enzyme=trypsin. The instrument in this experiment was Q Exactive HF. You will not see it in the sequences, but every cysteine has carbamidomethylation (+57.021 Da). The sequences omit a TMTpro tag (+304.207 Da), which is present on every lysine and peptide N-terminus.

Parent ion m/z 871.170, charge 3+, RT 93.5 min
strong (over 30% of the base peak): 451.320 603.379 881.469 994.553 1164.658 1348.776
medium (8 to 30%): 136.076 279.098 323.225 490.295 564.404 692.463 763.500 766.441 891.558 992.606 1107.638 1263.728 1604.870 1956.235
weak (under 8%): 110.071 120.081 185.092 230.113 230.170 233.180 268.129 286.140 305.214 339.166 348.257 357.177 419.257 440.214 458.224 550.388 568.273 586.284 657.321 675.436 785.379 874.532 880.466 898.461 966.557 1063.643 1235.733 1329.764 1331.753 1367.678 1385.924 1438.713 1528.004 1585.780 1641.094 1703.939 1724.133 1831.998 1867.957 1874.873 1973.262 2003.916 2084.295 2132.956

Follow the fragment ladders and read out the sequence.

The precursor is at m/z 871.170, its charge is 3+, and its neutral mass is 2610.488 Da.

We read the y series from the C-terminus, starting from water plus a proton (19.018):
y1 451.320: +432.302 = K(+304.21)
y2 564.404: +113.084 = L/I
y3 692.463: +128.059 = Q
y4 763.500: +71.037 = A
y5 891.558: +128.058 = Q
y6 992.606: +101.048 = T
y7 1063.643: +71.037 = A
y? 1348.776: +285.133 = perhaps E + R, or V + W (order unknown)
The gap from the last y ion to the whole peptide (MH+) is 1262.72, which corresponds to a gap (residues unknown)

b series read N-terminus first; origin at a proton (1.007):
b1 419.257: +418.250 = N with the terminal +304.21
b2 490.295: +71.038 = A
b3 603.379: +113.084 = L/I
b4 766.441: +163.062 = Y
b5 881.469: +115.028 = D
b6 994.553: +113.084 = L/I
b7 1107.638: +113.085 = L/I
b8 1164.658: +57.020 = G
b9 1263.728: +99.070 = V

So far the sequence reads NALYDLLGV[285.133 Da]ATQAQLK, with masses in place of the unread parts. Mass does not tell L from I, so L stands for either.

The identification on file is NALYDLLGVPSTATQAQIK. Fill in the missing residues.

PST accounts for the 285.133 gap (calc. 285.132).
The peptide's calculated mass is 2610.488 Da.

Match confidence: 0.99
Annotation: 136.08 (immonium Y) | 185.09 (int PS) | 230.11 (int TQ) | 268.13 (int PST-H2O) | 279.10 (int YD) | 286.14 (int PST) | 305.21 (tag ion) | 357.18 (int PSTA) | 419.26 (b(1)) | 451.32 (y(1)) | 458.22 (int PSTAT) | 490.30 (b(2)) | 564.40 (y(2)) | 586.28 (int PSTATQ) | 603.38 (b(3)) | 675.44 (y(3)-NH3) | 692.46 (y(3)) | 763.50 (y(4)) | 766.44 (b(4)) | 874.53 (y(5)-NH3) | 881.47 (b(5)) | 891.56 (y(5)) | 966.56 (a(6)) | 992.61 (y(6)) | 994.55 (b(6)) | 1063.64 (y(7)) | 1107.64 (b(7)) | 1164.66 (b(8)) | 1235.73 (a(9)) | 1263.73 (b(9)) | 1331.75 (y(10)-NH3) | 1348.78 (y(10))